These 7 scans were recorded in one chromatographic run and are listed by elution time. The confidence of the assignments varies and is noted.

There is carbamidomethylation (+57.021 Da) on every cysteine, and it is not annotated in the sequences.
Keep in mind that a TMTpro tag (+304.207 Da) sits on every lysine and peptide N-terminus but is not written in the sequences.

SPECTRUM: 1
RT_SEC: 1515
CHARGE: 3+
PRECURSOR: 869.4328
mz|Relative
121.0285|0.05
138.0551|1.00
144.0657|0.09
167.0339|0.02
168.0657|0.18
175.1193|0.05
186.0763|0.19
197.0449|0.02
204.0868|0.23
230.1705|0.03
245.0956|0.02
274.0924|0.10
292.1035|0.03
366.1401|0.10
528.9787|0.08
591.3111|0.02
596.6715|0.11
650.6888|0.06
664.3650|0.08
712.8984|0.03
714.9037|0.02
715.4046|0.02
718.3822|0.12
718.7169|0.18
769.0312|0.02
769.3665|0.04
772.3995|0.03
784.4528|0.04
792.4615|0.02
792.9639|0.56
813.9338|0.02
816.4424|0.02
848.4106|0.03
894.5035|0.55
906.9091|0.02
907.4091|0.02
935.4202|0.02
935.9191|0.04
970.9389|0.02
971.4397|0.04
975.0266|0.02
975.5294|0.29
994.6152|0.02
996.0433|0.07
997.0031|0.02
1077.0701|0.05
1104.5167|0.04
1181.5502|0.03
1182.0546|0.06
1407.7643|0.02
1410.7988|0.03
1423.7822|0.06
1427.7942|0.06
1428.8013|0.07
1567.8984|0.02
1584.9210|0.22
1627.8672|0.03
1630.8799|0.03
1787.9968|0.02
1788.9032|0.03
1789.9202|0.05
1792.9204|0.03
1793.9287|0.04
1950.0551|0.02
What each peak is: -
Proposed sequence: no reliable match
Precursor neutral mass: 2605.277 Da

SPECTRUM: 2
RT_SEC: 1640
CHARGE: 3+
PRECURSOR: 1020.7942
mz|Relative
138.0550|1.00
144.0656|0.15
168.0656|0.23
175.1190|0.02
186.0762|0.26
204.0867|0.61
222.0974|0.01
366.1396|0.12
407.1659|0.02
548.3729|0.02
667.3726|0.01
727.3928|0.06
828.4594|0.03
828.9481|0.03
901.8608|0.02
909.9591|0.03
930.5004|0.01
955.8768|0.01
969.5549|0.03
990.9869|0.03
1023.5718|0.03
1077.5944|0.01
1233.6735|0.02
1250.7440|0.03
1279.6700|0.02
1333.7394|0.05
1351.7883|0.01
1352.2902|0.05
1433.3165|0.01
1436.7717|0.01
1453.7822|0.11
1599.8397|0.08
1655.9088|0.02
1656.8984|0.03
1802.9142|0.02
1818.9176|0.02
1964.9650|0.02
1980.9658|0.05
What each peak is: -
Proposed sequence: no confident match
Precursor neutral mass: 3059.361 Da

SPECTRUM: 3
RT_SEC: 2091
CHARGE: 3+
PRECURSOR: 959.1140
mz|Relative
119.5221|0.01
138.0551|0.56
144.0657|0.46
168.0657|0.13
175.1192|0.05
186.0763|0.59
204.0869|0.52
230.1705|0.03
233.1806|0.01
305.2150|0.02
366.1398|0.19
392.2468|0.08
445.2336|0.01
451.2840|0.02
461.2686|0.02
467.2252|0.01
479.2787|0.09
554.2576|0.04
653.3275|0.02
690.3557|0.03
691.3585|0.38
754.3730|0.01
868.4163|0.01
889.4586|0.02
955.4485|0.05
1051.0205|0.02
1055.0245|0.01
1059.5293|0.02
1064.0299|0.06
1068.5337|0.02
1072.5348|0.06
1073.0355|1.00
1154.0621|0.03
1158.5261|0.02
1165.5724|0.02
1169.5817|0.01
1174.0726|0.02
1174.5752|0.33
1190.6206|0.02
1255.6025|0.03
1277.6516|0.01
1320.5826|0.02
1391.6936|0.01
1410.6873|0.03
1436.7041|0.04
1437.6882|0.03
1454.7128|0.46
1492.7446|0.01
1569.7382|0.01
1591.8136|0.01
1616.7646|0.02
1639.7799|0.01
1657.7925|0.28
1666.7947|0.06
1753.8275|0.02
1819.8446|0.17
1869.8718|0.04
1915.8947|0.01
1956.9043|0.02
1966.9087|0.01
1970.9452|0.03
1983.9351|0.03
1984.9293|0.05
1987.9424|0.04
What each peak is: {"y1 +R": 175.1192, "y3 +YE": 467.2252, "y4 +S": 554.2576, "y5 +V": 653.3275, "y6 +T": 754.3730, "y7 +N": 868.4163, "y8 +S": 955.4485, "y9 +L": 1068.5337, "y10 +T": 1169.5817, "y13 +PTS": 1454.7128, "y14 +D": 1569.7382, "y15 +P": 1666.7947, "y16 +S": 1753.8275, "b1 +S": 392.2468, "b2 +S": 479.2787, "b4 +PD": 691.3585, "b6 +PT": 889.4586, "b9 +STL": 1190.6206, "b10 +S": 1277.6516, "b11 +N": 1391.6936, "b12 +T": 1492.7446, "b13 +V": 1591.8136, "b16 +SYE": 1970.9452, "y13-H2O": 1436.7041, "y13-NH3": 1437.6882, "b2-H2O": 461.2686, "b8-H2O": 1059.5293, "a2": 451.2840, "ox HexNAc fragment": 138.0551, "ox HexNAc fragment": 144.0657, "ox HexNAc-2H2O": 168.0657, "ox HexNAc-H2O": 186.0763, "ox HexNAc": 204.0869, "ox HexHexNAc": 366.1398, "Y0^2+": 1073.0355, "Y1^2+": 1174.5752, "whole tag": 305.2150}
Proposed sequence: SSPDPTSTLSNTVSYER with O-linked sugar of composition HexNAc2Hex2 (+730.264 Da); the site is not settled, probability 90%
Precursor neutral mass: 2874.320 Da

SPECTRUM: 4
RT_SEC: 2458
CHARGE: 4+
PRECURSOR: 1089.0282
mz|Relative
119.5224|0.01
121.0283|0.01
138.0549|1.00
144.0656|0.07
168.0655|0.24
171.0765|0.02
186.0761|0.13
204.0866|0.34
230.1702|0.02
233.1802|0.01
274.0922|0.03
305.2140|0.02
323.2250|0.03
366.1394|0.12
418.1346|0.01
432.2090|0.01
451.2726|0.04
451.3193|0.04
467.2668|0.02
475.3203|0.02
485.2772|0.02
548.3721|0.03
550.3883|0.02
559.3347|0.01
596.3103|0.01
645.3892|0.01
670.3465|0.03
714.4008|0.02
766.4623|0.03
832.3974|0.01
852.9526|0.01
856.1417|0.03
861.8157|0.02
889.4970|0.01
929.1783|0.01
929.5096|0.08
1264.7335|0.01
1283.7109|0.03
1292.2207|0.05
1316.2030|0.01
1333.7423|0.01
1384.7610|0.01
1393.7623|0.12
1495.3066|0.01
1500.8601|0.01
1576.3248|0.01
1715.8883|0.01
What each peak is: {"y1 +K": 451.3193, "y2 +V": 550.3883, "y4 +SE": 766.4623, "b5^2+": 559.3347, "b6 +F": 1264.7335, "b7^2+ +Y": 714.4008, "b9^2+ +YN": 852.9526, "ox HexNAc fragment": 138.0549, "ox HexNAc fragment": 144.0656, "ox HexNAc-2H2O": 168.0655, "ox HexNAc-H2O": 186.0761, "ox HexNAc": 204.0866, "ox HexHexNAc": 366.1394, "Y0^3+": 861.8157, "Y1^3+": 929.5096, "Y0^2+": 1292.2207, "Y1^2+": 1393.7623, "Y2^2+": 1495.3066, "Y3^2+": 1576.3248, "whole tag": 305.2140}
Proposed sequence: GKEGHFYYNISEVK carrying about 1769 Da of N-glycan of unsettled composition, taking the precursor as the M+1 isotope peak, probability 90%
Precursor neutral mass: 4352.084 Da

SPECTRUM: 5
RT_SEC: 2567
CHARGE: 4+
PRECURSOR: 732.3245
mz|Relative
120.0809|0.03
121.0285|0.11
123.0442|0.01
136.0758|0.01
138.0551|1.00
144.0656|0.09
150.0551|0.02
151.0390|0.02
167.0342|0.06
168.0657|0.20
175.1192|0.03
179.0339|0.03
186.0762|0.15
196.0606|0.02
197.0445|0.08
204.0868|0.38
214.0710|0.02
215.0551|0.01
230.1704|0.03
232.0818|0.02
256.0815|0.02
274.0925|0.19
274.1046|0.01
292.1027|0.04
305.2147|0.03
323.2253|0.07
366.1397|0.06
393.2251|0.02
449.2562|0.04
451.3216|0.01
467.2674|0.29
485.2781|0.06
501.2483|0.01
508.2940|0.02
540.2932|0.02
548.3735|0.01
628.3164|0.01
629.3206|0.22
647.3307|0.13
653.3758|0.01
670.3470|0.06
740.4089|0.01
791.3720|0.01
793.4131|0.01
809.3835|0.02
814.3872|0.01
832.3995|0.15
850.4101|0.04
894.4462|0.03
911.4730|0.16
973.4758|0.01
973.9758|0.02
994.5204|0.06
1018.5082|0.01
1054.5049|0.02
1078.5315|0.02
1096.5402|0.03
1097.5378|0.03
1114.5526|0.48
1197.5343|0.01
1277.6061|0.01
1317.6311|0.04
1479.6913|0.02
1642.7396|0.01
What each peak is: {"y1 +R": 175.1192, "y3 +AF": 393.2251, "y4 +F": 540.2932, "y5 +L": 653.3758, "y6 +S": 740.4089, "ox HexNAc fragment": 138.0551, "ox HexNAc fragment": 144.0656, "ox HexNAc-2H2O": 168.0657, "ox HexNAc-H2O": 186.0762, "ox HexNAc": 204.0868, "ox NeuAc-H2O": 274.0925, "ox NeuAc": 292.1027, "ox HexHexNAc": 366.1397, "Y4^2+": 973.4758, "Y5^2+": 1054.5049, "Imm-F": 120.0809, "whole tag": 305.2147, "Y4^2+ 13C": 973.9758}
Proposed sequence: N(HexNAc3Hex5NeuAc1)GSLFAFR, probability 90%
Elemental formula: C115[13C]7H193N17[15N]2O62
Theoretical neutral mass: 2925.2709 Da
Species: Homo sapiens
Precursor neutral mass: 2925.269 Da
Residues the ladder does not order: N1-G2, A6-F7

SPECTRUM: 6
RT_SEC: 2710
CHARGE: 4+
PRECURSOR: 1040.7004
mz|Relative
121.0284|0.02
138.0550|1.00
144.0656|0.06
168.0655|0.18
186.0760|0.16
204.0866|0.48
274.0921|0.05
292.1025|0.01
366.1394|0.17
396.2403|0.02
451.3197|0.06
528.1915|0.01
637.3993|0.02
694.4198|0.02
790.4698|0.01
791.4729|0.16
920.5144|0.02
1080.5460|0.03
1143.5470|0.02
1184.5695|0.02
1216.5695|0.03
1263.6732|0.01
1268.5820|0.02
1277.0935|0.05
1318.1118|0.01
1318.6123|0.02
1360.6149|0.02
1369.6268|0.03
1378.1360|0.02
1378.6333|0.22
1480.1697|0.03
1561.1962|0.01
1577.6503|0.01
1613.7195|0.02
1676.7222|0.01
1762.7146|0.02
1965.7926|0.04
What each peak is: {"y1 +K": 451.3197, "y2 +W": 637.3993, "y3 +G": 694.4198, "y4 +P": 791.4729, "y4^2+": 396.2403, "y5 +E": 920.5144, "y6 +C": 1080.5460, "y11": 1613.7195, "b13": 1762.7146, "ox HexNAc fragment": 138.0550, "ox HexNAc fragment": 144.0656, "ox HexNAc-2H2O": 168.0655, "ox HexNAc-H2O": 186.0760, "ox HexNAc": 204.0866, "ox HexHexNAc": 366.1394, "ox Hex2HexNAc": 528.1915, "Y0^2+": 1277.0935, "Y2^2+": 1480.1697, "Y3^2+": 1561.1962}
Proposed sequence: GNFSTEGCGCVCEPGWK with an N-glycan of about 1607 Da, composition not settled, probability 90%
Precursor neutral mass: 4158.772 Da

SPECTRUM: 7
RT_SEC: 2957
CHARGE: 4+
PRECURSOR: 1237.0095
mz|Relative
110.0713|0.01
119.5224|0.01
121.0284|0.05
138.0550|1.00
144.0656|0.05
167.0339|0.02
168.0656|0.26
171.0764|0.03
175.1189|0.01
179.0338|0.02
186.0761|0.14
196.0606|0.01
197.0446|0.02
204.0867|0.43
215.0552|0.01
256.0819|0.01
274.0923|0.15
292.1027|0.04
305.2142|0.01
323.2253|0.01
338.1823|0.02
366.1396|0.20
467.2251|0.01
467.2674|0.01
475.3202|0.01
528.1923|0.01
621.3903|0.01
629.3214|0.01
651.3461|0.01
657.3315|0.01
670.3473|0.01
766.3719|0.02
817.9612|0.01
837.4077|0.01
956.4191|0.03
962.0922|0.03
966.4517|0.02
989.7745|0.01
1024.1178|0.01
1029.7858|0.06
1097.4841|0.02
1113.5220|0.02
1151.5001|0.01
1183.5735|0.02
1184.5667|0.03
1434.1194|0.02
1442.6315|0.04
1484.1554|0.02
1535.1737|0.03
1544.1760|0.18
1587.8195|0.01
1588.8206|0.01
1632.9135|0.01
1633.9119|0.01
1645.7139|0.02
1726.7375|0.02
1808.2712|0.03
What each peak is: {"y1 +R": 175.1189, "y2 +Y": 338.1823, "y3 +E": 467.2251, "y5 +AL": 651.3461, "b4": 766.3719, "b5 +A": 837.4077, "b6 +E": 966.4517, "b7 +F": 1113.5220, "b8 +A": 1184.5667, "ox HexNAc fragment": 138.0550, "ox HexNAc fragment": 144.0656, "ox HexNAc-2H2O": 168.0656, "ox HexNAc-H2O": 186.0761, "ox HexNAc": 204.0867, "ox HexHexNAc": 366.1396, "ox Hex2HexNAc": 528.1923, "Y0^3+": 962.0922, "Y1^3+": 1029.7858, "Y2^3+": 1097.4841, "Y3^3+": 1151.5001, "Y0^2+": 1442.6315, "Y1^2+": 1544.1760, "Y2^2+": 1645.7139, "Y3^2+": 1726.7375, "Imm-H": 110.0713, "whole tag": 305.2142}
Proposed sequence: ACTEAEFACHSYNECVALEYR with an N-glycan of about 2061 Da, composition not settled, probability 90%
Precursor neutral mass: 4944.009 Da

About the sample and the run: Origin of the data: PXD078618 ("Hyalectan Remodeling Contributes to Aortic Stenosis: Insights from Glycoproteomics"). The sample is from Homo sapiens. Guanidine HCl extracts of valve leaflets; reduction, alkylation, trypsin/LysC digestion, C18 cleanup, TMTpro 16plex labelling, HILIC-Z glycopeptide enrichment into 16 fractions; nanoLC C18 on Orbitrap Ascend with HCD-alt-EThcD. Sample conditions: material: aortic valve leaflet; extract: guanidine HCl extract, glycopeptide enriched (HILIC-Z); multiplexed groups: control valve, noncalcified and calcified regions of diseased valve, pooled reference. Digestion protease: trypsin. Fragment spectra were generated by HCD and measured on Orbitrap Ascend.